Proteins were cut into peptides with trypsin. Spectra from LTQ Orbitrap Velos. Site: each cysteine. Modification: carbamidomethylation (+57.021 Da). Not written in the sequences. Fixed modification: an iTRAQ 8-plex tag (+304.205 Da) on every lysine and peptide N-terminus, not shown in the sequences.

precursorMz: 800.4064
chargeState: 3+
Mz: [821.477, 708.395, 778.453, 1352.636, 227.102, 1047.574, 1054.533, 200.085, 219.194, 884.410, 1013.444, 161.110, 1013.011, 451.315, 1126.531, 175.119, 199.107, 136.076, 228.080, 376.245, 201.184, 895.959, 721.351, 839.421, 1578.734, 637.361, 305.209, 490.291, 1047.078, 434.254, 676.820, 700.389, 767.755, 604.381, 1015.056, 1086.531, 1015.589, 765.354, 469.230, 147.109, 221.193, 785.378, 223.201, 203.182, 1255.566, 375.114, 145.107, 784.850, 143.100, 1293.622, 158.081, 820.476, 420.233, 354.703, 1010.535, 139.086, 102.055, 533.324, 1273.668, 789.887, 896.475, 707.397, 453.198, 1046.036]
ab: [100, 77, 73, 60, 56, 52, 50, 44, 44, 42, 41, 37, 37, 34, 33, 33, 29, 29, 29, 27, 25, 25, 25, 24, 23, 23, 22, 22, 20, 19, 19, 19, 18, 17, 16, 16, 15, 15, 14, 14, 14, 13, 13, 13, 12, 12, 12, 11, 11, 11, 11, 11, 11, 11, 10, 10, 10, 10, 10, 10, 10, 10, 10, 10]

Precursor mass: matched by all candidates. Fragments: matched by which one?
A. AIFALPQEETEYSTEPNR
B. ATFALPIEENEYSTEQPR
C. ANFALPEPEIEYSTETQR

C fits best. For the b and y ions, the match counts are 2 for A, 2 for B and 16 for C.

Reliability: 99%
Fragment matches: 102.055: immonium E | 136.076: immonium Y | 175.119: y1 | 305.209: tag ion | 376.245: b1 | 453.198: internal PEPE | 469.230: internal EPEI | 490.291: b2 | 637.361: b3 | 676.820: y11++ | 708.395: b4 | 721.351: y6 | 821.477: b5 | 884.410: y7 | 1013.444: y8 | 1047.574: b7 | 1126.531: y9 | 1255.566: y10 | 1273.668: b9 | 1352.636: y11 | 1578.734: y13